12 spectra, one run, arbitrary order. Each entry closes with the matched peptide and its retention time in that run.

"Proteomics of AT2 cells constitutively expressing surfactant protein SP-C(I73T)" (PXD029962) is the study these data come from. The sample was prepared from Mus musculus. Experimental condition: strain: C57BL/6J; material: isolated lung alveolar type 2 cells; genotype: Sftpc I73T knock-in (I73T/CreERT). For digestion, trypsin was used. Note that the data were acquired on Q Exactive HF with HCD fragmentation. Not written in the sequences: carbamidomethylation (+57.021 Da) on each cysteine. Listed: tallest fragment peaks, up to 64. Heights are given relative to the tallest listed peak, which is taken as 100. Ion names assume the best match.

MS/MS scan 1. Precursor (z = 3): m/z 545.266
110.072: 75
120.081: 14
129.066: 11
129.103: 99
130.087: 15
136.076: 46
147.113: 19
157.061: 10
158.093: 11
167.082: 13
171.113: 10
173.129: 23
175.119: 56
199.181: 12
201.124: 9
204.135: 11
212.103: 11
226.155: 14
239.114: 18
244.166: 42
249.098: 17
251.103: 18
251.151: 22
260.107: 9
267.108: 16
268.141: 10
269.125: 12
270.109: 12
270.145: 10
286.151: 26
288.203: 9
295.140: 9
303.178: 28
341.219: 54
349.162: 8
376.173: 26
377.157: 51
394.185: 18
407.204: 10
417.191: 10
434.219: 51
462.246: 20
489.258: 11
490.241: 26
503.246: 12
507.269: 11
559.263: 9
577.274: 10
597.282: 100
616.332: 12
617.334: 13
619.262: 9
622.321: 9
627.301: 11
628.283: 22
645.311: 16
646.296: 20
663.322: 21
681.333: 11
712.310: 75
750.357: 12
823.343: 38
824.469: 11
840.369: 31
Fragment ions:
- H immonium, 110.072
- Y immonium, 136.076
- y1-NH3, 158.093
- int. LS-CO, 173.129
- y1, 175.119
- int. LS, 201.124
- b2-H2O, 239.114
- int. HL, 251.151
- int. MQ, 260.107
- y2-NH3, 286.151
- y2, 303.178
- b3-H2O, 376.173
- b3-NH3, 377.157
- b3, 394.185
- y3-NH3, 417.191
- y3, 434.219
- b4-H2O, 489.258
- b4-NH3, 490.241
- b4, 507.269
- b5-NH3, 577.274
- y4, 597.282
- b6-H2O, 663.322
- b6, 681.333
- y5, 712.310
- y6-NH3, 823.343
- y6, 840.369
Plausible peptides:
#1 QQHLSSLQDYMQR: high
RT: 62.5 min

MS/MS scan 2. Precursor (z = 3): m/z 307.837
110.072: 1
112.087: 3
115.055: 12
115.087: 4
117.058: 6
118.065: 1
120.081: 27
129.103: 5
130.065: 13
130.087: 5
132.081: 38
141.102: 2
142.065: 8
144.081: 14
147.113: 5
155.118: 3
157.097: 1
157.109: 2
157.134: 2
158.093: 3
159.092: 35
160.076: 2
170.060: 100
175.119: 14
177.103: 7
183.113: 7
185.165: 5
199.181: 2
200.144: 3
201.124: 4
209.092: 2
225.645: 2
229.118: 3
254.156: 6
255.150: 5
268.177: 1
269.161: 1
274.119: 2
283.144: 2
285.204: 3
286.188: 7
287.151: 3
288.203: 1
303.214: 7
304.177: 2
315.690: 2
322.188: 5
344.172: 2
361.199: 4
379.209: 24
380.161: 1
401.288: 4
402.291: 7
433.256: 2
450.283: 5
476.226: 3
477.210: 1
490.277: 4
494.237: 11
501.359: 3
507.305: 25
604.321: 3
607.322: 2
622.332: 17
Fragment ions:
- R-NH3 immonium, 112.087
- F immonium, 120.081
- y1-H2O, 129.103
- y1-NH3, 130.087
- y1, 147.113
- W immonium, 159.092
- y3++, 225.645
- y4++, 254.156
- y2-H2O, 285.204
- y2-NH3, 286.188
- y2, 303.214
- int. GFR, 361.199
- y3-NH3, 433.256
- y3, 450.283
- int. DGFR, 476.226
- y4-NH3, 490.277
- y4, 507.305
- y5-H2O, 604.321
- y5, 622.332
Plausible peptides:
#1 WLDGFRK: high
RT: 56.7 min

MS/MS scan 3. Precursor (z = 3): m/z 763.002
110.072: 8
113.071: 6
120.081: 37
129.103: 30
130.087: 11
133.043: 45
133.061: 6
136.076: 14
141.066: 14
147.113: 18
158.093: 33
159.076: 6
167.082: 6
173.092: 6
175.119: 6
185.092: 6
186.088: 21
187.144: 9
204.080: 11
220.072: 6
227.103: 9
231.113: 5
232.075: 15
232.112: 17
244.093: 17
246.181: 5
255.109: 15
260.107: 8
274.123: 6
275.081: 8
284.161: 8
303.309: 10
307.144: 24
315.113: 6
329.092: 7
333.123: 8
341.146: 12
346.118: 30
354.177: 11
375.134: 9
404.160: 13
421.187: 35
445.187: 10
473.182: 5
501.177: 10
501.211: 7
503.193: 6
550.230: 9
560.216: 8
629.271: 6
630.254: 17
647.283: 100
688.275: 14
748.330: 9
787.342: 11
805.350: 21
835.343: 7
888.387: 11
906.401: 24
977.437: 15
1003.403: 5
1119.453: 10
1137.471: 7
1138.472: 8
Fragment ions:
- F immonium, 120.081
- y1-H2O, 129.103
- y1-NH3, 130.087
- C(cam) immonium, 133.043
- int. TG-H2O, 141.066
- y1, 147.113
- a2, 158.093
- int. TG, 159.076
- int. AT, 173.092
- b2, 186.088
- int. AC-CO, 204.080
- int. PE, 227.103
- int. AC, 232.075
- int. CV-CO, 232.112
- int. DQ, 244.093
- int. CV, 260.107
- int. LC, 274.123
- int. NC, 275.081
- y2, 307.144
- int. CAT-H2O, 315.113
- b3-NH3, 329.092
- int. CAT, 333.123
- int. PEN, 341.146
- b3, 346.118
- int. CVD, 375.134
- y3-NH3, 404.160
- y3, 421.187
- b4, 445.187
- int. PENC, 501.177
- int. CVDQ, 503.193
- y4, 550.230
- b5, 560.216
- y5-H2O, 629.271
- y5-NH3, 630.254
- y5, 647.283
- b6, 688.275
- y6, 748.330
- y7-H2O, 787.342
- y7, 805.350
- b7, 835.343
- y8-H2O, 888.387
- y8, 906.401
- y9, 977.437
- y10-H2O, 1119.453
- y10, 1137.471
- y10 isotope, 1138.472
Plausible peptides:
#1 NACVDQFTTLCATGTPENCK: high
RT: 74.8 min

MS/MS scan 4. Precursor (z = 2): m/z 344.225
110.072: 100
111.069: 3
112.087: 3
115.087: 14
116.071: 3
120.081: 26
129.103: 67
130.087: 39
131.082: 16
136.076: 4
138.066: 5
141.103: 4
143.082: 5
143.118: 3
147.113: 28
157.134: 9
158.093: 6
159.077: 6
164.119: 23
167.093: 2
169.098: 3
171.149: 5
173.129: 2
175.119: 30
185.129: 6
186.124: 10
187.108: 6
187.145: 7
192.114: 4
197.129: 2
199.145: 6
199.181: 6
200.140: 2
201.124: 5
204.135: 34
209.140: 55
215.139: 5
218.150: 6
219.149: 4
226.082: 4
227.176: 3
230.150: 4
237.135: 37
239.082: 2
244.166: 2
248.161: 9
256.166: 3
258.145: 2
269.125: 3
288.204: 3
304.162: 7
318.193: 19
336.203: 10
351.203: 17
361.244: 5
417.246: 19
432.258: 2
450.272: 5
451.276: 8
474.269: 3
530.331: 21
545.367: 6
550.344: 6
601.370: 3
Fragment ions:
- a2, 115.087
- y1-H2O, 129.103
- y1-NH3, 130.087
- b2, 143.082
- y1, 147.113
- a3, 186.124
- y2-H2O, 230.150
- y2, 248.161
- y3, 361.244
- y5, 545.367
Plausible peptides:
#1 AAALLTK: fairly high
RT: 24.9 min

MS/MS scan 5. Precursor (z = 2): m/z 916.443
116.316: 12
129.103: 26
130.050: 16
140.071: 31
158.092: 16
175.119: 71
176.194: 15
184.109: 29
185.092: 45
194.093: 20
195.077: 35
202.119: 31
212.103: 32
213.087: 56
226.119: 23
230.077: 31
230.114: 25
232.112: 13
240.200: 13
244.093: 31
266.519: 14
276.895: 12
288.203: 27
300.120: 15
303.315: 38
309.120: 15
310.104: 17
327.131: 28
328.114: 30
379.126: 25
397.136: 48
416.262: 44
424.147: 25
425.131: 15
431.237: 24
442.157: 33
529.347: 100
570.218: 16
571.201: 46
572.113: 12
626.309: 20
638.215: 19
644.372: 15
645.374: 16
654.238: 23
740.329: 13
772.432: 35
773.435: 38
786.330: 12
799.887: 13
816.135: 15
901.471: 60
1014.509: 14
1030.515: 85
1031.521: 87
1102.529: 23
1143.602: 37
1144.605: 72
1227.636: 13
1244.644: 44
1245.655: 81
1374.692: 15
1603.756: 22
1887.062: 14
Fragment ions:
- y1-NH3, 158.092
- y1, 175.119
- a2, 202.119
- b2-H2O, 212.103
- b2-NH3, 213.087
- int. DN, 230.077
- b2, 230.114
- int. NE, 244.093
- y2, 288.203
- b3-H2O, 327.131
- b3-NH3, 328.114
- y3, 416.262
- b4-NH3, 442.157
- y4, 529.347
- b5-H2O, 570.218
- b5-NH3, 571.201
- y5, 644.372
- y6, 772.432
- y7, 901.471
- y8, 1030.515
- y8 isotope, 1031.521
- y9, 1143.602
- y10, 1244.644
Plausible peptides:
#1 QTDNETLEEQDIQLR: high
RT: 64.4 min

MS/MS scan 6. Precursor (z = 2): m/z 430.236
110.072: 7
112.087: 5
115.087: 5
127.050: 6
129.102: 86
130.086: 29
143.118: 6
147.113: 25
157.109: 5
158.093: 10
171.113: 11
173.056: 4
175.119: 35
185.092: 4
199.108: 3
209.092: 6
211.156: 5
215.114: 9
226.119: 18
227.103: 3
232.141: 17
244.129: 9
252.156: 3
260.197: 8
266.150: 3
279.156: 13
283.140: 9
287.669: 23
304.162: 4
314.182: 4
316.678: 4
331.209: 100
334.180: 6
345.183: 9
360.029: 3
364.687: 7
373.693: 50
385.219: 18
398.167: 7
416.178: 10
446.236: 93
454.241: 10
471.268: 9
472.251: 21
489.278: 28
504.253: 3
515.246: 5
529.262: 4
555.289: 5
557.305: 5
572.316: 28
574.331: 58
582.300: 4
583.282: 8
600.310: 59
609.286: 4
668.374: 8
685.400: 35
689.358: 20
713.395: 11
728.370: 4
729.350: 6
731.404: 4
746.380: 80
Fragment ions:
- R-NH3 immonium, 112.087
- a2, 143.118
- y1-H2O, 157.109
- y1-NH3, 158.093
- b2, 171.113
- int. GD, 173.056
- y1, 175.119
- b4-NH3++, 199.108
- y2-NH3, 215.114
- y2, 232.141
- int. DK, 244.129
- y5-NH3++, 279.156
- y5++, 287.669
- y3-NH3, 314.182
- y3, 331.209
- y6++, 345.183
- y7-H2O++, 364.687
- y7++, 373.693
- int. GDKD, 416.178
- y4, 446.236
- b5, 529.262
- y5-NH3, 557.305
- y5, 574.331
- y6, 689.358
- y7-H2O, 728.370
- y7-NH3, 729.350
- y7, 746.380
Plausible peptides:
#1 IGDKDVGR: high
Probable second peptide in the scan: RVESQLK (2+, m/z 430.25): y1 147.113, y2 260.197, b3 385.219, b4 472.251, b5 600.310, b6 713.395
RT: 9.6 min

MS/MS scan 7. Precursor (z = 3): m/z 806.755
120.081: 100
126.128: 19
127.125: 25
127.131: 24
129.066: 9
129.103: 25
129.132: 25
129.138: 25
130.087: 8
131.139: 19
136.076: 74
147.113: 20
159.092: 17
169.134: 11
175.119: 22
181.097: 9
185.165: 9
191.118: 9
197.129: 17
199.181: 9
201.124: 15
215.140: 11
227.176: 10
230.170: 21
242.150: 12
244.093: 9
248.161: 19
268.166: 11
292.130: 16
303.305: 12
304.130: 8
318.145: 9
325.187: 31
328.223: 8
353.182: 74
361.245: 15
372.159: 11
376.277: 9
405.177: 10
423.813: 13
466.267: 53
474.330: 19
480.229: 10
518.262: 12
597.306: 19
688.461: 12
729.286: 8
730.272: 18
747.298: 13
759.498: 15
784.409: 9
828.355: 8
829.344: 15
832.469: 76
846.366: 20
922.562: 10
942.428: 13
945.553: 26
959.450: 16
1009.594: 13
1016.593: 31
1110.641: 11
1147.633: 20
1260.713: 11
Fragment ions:
- F immonium, 120.081
- y1-H2O, 129.103
- y1-NH3, 130.087
- Y immonium, 136.076
- y1, 147.113
- b2, 242.150
- y2, 248.161
- b3-CH4SO, 325.187
- int. TII, 328.223
- y3, 361.245
- b3-NH3, 372.159
- y4, 474.330
- y6, 688.461
- b6-H2O, 729.286
- b6-NH3, 730.272
- b6, 747.298
- y7, 759.498
- b7-H2O, 828.355
- b7-NH3, 829.344
- b7, 846.366
- y8, 922.562
- b8-NH3, 942.428
- b8, 959.450
- y9, 1009.594
- y10, 1110.641
Plausible peptides:
#1 QLM(+15.99)DNEVLMAFTSYATIILTK: high
RT: 109.3 min

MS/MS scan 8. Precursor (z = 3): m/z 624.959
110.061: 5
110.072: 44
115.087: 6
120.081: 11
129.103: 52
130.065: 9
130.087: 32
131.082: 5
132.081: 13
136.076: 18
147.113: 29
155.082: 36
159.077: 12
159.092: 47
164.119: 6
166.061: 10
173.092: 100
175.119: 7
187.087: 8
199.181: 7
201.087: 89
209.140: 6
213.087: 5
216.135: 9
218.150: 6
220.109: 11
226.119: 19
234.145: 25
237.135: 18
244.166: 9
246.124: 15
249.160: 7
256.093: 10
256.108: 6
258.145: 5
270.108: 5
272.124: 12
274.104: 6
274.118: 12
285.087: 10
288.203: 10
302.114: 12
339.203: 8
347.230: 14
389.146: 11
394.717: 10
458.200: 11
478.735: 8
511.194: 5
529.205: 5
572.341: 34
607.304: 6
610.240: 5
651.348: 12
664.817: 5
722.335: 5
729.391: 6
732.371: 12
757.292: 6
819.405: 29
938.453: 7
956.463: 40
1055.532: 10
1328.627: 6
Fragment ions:
- H immonium, 110.072
- y1-H2O, 129.103
- y1-NH3, 130.087
- int. AS-CO, 131.082
- y1, 147.113
- int. AS, 159.077
- W immonium, 159.092
- a2, 173.092
- b2, 201.087
- int. VH-CO, 209.140
- y2-H2O, 216.135
- int. PQ, 226.119
- y2, 234.145
- int. VH, 237.135
- int. SW-CO, 246.124
- int. DSA-H2O, 256.093
- int. SW-H2O, 256.108
- int. SAV, 258.145
- b3, 272.124
- int. DSA, 274.104
- int. SW, 274.118
- int. WD, 302.114
- int. PQL, 339.203
- y3, 347.230
- int. SWD, 389.146
- y8++, 478.735
- y5, 572.341
- y11++, 607.304
- y12++, 664.817
- y6, 732.371
- y7, 819.405
- y8-H2O, 938.453
- y8, 956.463
- y9, 1055.532
- y12, 1328.627
Plausible peptides:
#1 AEASWDSAVHSCPQLSK: high
RT: 57.3 min

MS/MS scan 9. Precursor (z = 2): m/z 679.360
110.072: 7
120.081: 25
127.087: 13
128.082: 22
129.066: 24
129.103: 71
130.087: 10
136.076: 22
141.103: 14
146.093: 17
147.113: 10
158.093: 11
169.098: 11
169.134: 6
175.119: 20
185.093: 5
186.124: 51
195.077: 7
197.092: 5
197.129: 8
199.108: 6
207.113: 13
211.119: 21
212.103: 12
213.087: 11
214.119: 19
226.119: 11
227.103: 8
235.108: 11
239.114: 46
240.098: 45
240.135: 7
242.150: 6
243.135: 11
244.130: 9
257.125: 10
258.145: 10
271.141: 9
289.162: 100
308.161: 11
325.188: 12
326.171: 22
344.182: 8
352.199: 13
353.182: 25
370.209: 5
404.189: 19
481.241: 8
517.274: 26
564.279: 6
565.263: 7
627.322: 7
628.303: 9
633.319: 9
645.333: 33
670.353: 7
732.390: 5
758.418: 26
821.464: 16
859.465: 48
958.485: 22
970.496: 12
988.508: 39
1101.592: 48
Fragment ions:
- y1-NH3, 158.093
- y1, 175.119
- b2-H2O, 239.114
- b2-NH3, 240.098
- int. QL, 242.150
- int. LE, 243.135
- b2, 257.125
- y3, 289.162
- int. LET-H2O, 326.171
- int. LET, 344.182
- b3-H2O, 352.199
- b3-NH3, 353.182
- b3, 370.209
- y4, 404.189
- b4-H2O, 481.241
- y5, 517.274
- y6-H2O, 627.322
- y6-NH3, 628.303
- y6, 645.333
- parent-H2O++, 670.353
- y7, 758.418
- y8, 859.465
- y9-H2O, 970.496
- y9, 988.508
- y10, 1101.592
Plausible peptides:
#1 QQLETLQLDGGR: high
RT: 62.9 min

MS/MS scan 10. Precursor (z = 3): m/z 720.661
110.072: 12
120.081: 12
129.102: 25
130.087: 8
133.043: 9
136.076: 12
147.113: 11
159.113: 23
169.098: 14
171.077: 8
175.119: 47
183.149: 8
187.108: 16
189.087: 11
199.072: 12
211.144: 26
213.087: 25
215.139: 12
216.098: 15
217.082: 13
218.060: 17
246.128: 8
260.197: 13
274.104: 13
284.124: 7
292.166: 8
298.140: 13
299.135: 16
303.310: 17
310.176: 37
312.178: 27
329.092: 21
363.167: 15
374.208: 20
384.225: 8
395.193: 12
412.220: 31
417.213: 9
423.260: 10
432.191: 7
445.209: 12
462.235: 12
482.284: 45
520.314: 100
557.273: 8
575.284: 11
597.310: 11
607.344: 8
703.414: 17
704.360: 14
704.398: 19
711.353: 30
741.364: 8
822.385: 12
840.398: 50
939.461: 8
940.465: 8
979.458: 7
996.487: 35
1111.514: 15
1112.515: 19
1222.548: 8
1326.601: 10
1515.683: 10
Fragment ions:
- H immonium, 110.072
- C(cam) immonium, 133.043
- a2, 159.113
- b2-H2O, 169.098
- y1, 175.119
- b2, 187.108
- int. SEG, 274.104
- b3-H2O, 298.140
- y2, 312.178
- int. GCLT, 432.191
- y4, 482.284
- y5, 597.310
- y6, 711.353
- y7-H2O, 822.385
- y7, 840.398
- y8, 939.461
- y8 isotope, 940.465
- y9-NH3, 979.458
- y9, 996.487
- y10, 1111.514
- y10 isotope, 1112.515
- y11-NH3, 1222.548
- y12, 1326.601
Plausible peptides:
#1 VSEGCLTSSQDGVENDGLHR: high
RT: 42.6 min

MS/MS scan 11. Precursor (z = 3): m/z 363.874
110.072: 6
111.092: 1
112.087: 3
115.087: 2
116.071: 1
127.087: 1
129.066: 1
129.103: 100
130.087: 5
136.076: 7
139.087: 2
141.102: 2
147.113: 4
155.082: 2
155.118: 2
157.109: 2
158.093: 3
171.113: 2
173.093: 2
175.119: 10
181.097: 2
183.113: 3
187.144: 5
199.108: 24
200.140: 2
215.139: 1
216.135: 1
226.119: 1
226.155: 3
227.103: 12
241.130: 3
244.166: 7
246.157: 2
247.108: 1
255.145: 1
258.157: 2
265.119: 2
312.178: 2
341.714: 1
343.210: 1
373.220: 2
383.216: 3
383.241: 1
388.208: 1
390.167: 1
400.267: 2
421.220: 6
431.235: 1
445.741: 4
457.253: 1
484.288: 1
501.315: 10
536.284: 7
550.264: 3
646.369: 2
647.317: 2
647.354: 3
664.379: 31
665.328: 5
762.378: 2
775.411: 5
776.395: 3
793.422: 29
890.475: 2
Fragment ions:
- R-NH3 immonium, 112.087
- y1-H2O, 129.103
- y1-NH3, 130.087
- Y immonium, 136.076
- y1, 147.113
- b2-NH3, 183.113
- b2, 200.140
- y2-H2O, 226.155
- y2, 244.166
- y3-NH3, 383.241
- y6-H2O++, 388.208
- int. PEY, 390.167
- y3, 400.267
- int. YTR, 421.220
- y7++, 445.741
- y4-NH3, 484.288
- y4, 501.315
- int. EYTR, 550.264
- y5-H2O, 646.369
- int. PEYTR, 647.317
- y5-NH3, 647.354
- y5, 664.379
- y6-H2O, 775.411
- y6-NH3, 776.395
- y6, 793.422
- y7, 890.475
Plausible peptides:
#1 AKPEYTRPK: high
RT: 8.4 min

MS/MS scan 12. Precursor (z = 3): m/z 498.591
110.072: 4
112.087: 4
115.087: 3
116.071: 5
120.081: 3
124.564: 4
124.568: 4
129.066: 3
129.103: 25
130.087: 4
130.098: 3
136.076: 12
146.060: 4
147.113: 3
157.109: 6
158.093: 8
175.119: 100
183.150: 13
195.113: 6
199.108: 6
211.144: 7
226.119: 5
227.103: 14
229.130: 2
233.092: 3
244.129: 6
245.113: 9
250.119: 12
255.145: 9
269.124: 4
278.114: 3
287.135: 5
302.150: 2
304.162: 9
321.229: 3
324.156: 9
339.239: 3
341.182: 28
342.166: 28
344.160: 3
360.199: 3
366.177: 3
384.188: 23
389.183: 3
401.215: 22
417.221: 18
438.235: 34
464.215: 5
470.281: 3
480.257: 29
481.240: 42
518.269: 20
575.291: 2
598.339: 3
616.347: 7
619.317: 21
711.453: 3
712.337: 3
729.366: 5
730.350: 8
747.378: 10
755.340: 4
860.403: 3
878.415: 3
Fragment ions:
- R-NH3 immonium, 112.087
- Y immonium, 136.076
- y1-H2O, 157.109
- y1-NH3, 158.093
- y1, 175.119
- y2-NH3, 229.130
- a2, 250.119
- b2, 278.114
- int. KPI, 339.239
- int. TGNA, 344.160
- y3, 360.199
- b3-NH3, 389.183
- y4, 417.221
- int. KPIM, 470.281
- y5, 518.269
- b5-H2O, 598.339
- b5, 616.347
- y6, 619.317
- parent++, 747.378
- y8-H2O, 860.403
- y8, 878.415
Plausible peptides:
#1 NYKPIMQTTGNAR: high
RT: 26.0 min